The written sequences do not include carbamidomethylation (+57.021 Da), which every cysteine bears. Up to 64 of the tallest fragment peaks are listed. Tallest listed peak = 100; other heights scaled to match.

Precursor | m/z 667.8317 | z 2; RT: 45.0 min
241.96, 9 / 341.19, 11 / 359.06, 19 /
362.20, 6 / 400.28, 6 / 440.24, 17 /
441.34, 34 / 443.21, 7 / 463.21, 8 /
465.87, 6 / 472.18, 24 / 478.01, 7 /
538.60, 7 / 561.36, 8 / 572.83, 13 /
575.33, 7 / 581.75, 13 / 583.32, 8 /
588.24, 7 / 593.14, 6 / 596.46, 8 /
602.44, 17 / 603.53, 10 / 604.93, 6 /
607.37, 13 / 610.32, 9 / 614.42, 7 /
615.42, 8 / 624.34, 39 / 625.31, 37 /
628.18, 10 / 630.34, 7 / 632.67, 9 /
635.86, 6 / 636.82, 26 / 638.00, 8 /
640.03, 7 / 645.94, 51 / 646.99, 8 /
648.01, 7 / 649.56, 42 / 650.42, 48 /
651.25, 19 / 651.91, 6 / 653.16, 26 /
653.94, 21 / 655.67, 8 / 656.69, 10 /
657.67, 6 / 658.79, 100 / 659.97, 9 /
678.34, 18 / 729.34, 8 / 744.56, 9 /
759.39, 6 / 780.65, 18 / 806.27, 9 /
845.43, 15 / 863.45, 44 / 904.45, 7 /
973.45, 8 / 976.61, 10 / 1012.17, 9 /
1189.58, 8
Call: (carb)-ESVIGQSQTGTGK, probability 85%; else another sequence or form, probability 15%
Mods: carbamylation on the N-terminus
Chemical formula: C53H91N17O23
Matched intensity: 31%
Source protein: DEAD-box ATP-dependent RNA helicase CshB (cshB, P54475)
Taxon: Bacillus subtilis
Order not fixed by the main ion series: S2-V3, G10-K13
Fragment matches: 362.20 y(4), 463.21 y(5), 678.34 y(7), 806.27 y(8), 863.45 y(9), 976.61 y(10), 581.75 y(12)^2+, 359.06 b(3), 472.18 b(4), 744.56 b(7), 973.45 b(9), 845.43 y(9)-H2O, 241.96 b(2)-H2O, 341.19 b(3)-H2O, 658.79 p-H2O^2+

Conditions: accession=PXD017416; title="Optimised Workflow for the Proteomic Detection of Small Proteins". The material is from Bacillus subtilis subsp. subtilis str. 168. Sample details: strain: 168 trp+; material: cells; extract: Lys-C digest; method: LTQ Orbitrap Elite, CID. Ions fragmented via CID. Expect fragment mass errors of up to 0.5 m/z.